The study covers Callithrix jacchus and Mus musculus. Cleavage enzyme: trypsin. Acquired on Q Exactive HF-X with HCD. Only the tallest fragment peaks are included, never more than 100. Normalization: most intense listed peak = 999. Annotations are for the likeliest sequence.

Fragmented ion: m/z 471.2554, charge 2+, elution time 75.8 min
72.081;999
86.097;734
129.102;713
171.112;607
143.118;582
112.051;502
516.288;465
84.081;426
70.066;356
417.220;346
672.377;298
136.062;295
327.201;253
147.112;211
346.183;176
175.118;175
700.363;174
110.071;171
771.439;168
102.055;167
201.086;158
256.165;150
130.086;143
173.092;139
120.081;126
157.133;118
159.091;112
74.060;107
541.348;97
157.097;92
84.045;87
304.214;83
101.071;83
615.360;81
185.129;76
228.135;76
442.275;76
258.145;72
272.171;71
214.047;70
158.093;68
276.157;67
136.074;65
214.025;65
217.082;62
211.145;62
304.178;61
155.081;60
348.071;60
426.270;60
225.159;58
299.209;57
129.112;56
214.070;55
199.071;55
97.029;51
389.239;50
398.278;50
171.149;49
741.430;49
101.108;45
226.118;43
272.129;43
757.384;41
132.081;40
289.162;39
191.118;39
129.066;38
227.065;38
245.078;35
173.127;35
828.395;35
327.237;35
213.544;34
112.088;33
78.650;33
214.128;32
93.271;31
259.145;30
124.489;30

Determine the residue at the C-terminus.
Arginine, symbol R.

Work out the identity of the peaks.
y1 +R	175.118
y2 +P	272.171
y4 +AV	442.275
y5 +V	541.348
y7 +AE	741.430
b2 +AE	201.086
b3 +A	272.129
y1-17	158.093
a2	173.092
imm P	70.066
imm V	72.081
imm E-18	84.045
imm E	102.055
imm R-17	112.088
imm R	129.112

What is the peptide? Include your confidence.
AEAEVAVPR, very high, 98%
Probably mixed in: AVVGVVAGGGR [z=2] - b2 171.112, y3 289.162, b4 327.201, y4 346.183, y5 417.220, b5 426.270, y6 516.288, y7 615.360, y8 672.377